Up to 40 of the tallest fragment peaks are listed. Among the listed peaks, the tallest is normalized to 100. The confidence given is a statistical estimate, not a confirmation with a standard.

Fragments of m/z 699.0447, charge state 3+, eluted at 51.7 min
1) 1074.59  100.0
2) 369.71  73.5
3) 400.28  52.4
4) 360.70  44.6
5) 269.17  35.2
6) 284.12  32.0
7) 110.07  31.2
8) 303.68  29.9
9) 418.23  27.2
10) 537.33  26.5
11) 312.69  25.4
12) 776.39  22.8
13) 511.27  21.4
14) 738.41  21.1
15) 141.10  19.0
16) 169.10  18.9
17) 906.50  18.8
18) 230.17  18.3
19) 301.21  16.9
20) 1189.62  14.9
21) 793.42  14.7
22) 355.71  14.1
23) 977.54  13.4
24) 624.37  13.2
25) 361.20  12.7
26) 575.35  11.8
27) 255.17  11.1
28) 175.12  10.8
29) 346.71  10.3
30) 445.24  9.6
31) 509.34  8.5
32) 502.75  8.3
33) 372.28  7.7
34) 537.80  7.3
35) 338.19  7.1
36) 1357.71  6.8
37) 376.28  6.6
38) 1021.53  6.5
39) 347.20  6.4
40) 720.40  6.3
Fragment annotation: y1 at 175.12, y5 at 575.35, y6 at 793.42, y8 at 977.54, y9 at 1074.59, y9++ at 537.80, y12 at 1357.71, b1 at 301.21, b2 at 400.28, b3 at 537.33, b3++ at 269.17, b4 at 624.37, b4++ at 312.69, b5 at 738.41, b5++ at 369.71, b6++ at 418.23, b7 at 906.50, b8 at 1021.53, b8++ at 511.27, b10 at 1189.62, y6-NH3 at 776.39, b4-H2O++ at 303.68, b5-H2O at 720.40, b5-H2O++ at 360.70, b5-NH3++ at 361.20, b7-NH3++ at 445.24, b8-NH3++ at 502.75, a2 at 372.28, a3 at 509.34, int. PA-CO at 141.10, int. PA at 169.10, int. PAD at 284.12, imm H at 110.07, intact tag at 230.17
Proposed sequence: [+229.1629]-AVHSNPADPALW[+31.9898]SLLSR
Confidence: 0.90
Other candidates: nothing close
Mods: a TMT 6/10/11-plex tag on the N-terminus and dioxidation on W12
Elemental formula: C90[13C]4H148N25[15N]O28
Calculated monoisotopic mass: 2094.1061 Da
Precursor mass error: +2.9 ppm
Matched intensity: 93%
Cleavages seen: 13 of 16
Species: Rattus norvegicus
Measured neutral mass: 2094.112 Da
Order not fixed by the main ion series: S13-S16

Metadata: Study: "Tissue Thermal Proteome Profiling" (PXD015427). Sample source (organism): Rattus norvegicus. Thermal proteome profiling is applied to tissues from animals dosed with the histone deacetylase inhibitor panobinostat, and to whole blood, to map proteome-wide thermal stability and organ-specific target and off-target engagement. Samples heated across a temperature range are multiplexed with TMT10 labels, so each run holds several temperature points. Digest: trypsin. These are HCD spectra acquired on Q Exactive.